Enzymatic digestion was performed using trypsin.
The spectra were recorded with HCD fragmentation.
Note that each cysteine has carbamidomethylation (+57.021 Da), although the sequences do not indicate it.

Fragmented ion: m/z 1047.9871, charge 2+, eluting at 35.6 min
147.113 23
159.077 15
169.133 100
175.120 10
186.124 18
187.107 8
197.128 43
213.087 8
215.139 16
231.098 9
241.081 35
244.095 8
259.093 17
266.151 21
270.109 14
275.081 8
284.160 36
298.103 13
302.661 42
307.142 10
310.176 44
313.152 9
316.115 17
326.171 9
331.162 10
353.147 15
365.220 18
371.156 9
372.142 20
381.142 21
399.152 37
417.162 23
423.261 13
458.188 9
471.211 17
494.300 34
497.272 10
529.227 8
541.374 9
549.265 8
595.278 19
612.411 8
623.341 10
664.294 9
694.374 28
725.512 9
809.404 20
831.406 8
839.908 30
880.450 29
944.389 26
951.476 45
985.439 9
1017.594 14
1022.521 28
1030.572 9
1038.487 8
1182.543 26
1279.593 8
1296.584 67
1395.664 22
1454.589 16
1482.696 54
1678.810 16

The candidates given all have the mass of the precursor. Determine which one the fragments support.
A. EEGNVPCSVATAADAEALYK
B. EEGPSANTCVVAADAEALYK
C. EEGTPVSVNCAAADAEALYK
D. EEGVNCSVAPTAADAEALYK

EEGTPVSVNCAAADAEALYK, listed as C. Tally of matched b and y ions: 12 for A, 11 for B, 19 for C and 12 for D.

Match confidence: secure
Labelled peaks:
169.133 → int PV-CO
1296.584 → y12
1482.696 → y14
951.476 → y9
310.176 → y2
197.128 → int PV
399.152 → b4-H2O
284.160 → int PVS
241.081 → b2-H2O
494.300 → y4
839.908 → y16²⁺
880.450 → y8
1022.521 → y10
694.374 → y6
1182.543 → y11
417.162 → b4
147.113 → y1
1395.664 → y13
266.151 → int PVS-H2O
809.404 → y7
595.278 → b6-H2O
259.093 → b2
316.115 → b3
1678.810 → y16
159.077 → int GT
298.103 → b3-H2O
423.261 → y3
623.341 → y5
497.272 → int PVSVN
231.098 → a2
187.107 → int VS
831.406 → y16-NH3²⁺
275.081 → int NC